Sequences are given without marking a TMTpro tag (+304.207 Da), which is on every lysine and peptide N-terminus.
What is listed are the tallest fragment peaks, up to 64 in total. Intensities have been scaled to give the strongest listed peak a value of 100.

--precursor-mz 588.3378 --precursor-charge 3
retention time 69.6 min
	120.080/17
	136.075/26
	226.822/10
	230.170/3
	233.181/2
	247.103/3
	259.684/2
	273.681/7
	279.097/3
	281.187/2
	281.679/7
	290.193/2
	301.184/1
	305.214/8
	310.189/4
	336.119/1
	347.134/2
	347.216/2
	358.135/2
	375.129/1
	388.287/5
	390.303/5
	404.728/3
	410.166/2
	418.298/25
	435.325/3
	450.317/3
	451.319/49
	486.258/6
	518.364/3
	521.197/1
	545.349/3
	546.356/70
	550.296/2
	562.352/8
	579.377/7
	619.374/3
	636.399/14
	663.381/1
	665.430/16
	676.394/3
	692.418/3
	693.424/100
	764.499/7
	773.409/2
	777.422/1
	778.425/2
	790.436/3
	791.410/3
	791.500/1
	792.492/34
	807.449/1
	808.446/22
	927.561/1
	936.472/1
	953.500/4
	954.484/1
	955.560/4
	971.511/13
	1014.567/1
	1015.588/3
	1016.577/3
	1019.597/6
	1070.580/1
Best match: LQFVYN(+0.98)GGQK - 0.60
Neutral mass: 1761.992 Da
Fragment matches: 693.42 = b3, 546.36 = b2, 451.32 = y1, 792.49 = b4, 136.08 = immonium Y, 418.30 = b1, 808.45 = y5, 120.08 = immonium F, 665.43 = a3, 636.40 = y3, 971.51 = y6, 305.21 = tag ion, 562.35 = y2-NH3, 764.50 = a4, 579.38 = y2, 281.68 = y2-NH3(2+), 486.26 = y6(2+), 390.30 = a1, 955.56 = b5, 310.19 = y3-NH3(2+), 518.36 = a2, 404.73 = y5(2+), 279.10 = internal YN(+0.98), 619.37 = y3-NH3, 676.39 = b3-NH3, 358.14 = internal N(+0.98)GGQ, 290.19 = y2(2+), 347.22 = y4(2+), 336.12 = internal YN(+0.98)G, 927.56 = a5, 1070.58 = b6, 954.48 = y6-NH3

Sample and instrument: Digestion was done with trypsin. Acquired on Orbitrap Fusion Lumos.